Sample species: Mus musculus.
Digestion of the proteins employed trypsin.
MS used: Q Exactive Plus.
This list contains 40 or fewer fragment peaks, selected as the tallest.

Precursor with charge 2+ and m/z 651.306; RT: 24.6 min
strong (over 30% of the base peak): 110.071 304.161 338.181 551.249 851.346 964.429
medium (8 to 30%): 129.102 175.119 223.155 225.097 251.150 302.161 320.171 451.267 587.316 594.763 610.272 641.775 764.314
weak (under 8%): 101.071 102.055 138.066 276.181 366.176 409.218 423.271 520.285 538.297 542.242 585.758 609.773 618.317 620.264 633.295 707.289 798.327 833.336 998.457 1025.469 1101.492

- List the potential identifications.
  - ISHLSGSGSGDER [near certain]

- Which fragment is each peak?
  y1 at 175.119; y2 at 304.161; y6 at 620.264; y7 at 707.289; y8 at 764.314; y9 at 851.346; y10 at 964.429; y11 at 1101.492; y11^2 at 551.249; y12^2 at 594.763; b3 at 338.181; b4 at 451.267; b5 at 538.297; b11 at 998.457; y9-18 at 833.336; y11-18^2 at 542.242; y12-18^2 at 585.758; b3-18 at 320.171; b5-18 at 520.285; a4 at 423.271; HL-28 internal at 223.155; SH internal at 225.097; HL internal at 251.150; immonium E at 102.055; immonium H at 110.071

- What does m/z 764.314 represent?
  Identity of m/z 764.314: y8 - the last 8 residues (GSGSGDER), charge 1+.

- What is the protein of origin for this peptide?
  RNA-binding protein 15 (Rbm15, Q0VBL3), residues 203 to 215.

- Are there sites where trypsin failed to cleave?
  It has none.

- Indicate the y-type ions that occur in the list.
  y1, y2, y6, y7, y8, y9, y10, y11 and y12.